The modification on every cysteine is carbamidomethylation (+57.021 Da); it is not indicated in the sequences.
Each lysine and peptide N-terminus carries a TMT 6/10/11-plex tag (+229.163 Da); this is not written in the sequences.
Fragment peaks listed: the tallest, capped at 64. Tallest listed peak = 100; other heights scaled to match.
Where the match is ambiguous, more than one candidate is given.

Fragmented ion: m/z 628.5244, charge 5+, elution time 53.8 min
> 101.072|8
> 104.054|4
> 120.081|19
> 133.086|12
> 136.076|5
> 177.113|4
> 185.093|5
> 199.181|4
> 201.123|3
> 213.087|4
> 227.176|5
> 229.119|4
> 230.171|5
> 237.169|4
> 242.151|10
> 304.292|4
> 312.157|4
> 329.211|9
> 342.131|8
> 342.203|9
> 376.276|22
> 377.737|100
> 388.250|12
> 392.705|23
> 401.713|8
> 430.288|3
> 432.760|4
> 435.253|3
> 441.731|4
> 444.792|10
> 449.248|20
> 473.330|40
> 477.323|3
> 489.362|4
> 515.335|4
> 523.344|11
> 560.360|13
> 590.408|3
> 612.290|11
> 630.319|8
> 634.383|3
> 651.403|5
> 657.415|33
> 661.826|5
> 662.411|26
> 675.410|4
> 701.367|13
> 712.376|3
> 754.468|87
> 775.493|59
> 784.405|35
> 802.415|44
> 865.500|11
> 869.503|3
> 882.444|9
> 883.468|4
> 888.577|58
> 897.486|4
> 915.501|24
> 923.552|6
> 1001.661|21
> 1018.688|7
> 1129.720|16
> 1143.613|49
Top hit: HGEEVTPEDVLSAAMYPDVFAQFK
How sure: 0.90
PTMs: only the fixed ones
Precursor mass error: +2.3 ppm
Intensity explained: 12%
Cleavages seen: 7 of 23
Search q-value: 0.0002
Protein: Pyruvate carboxylase, mitochondrial (Pc, P52873)
Protein positions: 998-1021
Order not shown by the fragments: H1-T6, P7-D9, L11-V19, F20-A21
Marked peaks:
376.276  y1
120.081  immonium F
523.344  y2
612.290  b9^2
882.444  b6
101.072  immonium Q
230.171  intact tag
651.403  y3
136.076  immonium Y
661.826  b10^2
441.731  b6^2
104.054  immonium M
869.503  y5
634.383  y3-NH3
435.253  y5^2
Probably co-isolated: ALTFLLLQPPSPK/3 at m/z 628.40, with y2 473.330, y3 560.360, y4 657.415, b4 662.411, y5 754.468, b5 775.493, b6 888.577, b7 1001.661, b8 1129.720

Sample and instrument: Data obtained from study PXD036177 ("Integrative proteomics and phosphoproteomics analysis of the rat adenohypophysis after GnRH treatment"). The specimen is from Rattus norvegicus. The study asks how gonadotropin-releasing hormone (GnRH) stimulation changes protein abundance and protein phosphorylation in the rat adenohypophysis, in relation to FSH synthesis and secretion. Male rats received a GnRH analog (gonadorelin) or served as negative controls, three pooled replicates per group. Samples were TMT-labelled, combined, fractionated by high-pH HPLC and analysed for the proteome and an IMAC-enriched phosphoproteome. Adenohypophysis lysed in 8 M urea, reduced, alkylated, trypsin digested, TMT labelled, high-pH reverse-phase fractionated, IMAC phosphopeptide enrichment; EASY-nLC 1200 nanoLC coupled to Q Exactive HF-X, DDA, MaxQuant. Experimental condition: material: adenohypophysis; multiplexed conditions: negative control and GnRH (gonadorelin) treated. Cleaved with trypsin. Fragmentation was done with HCD.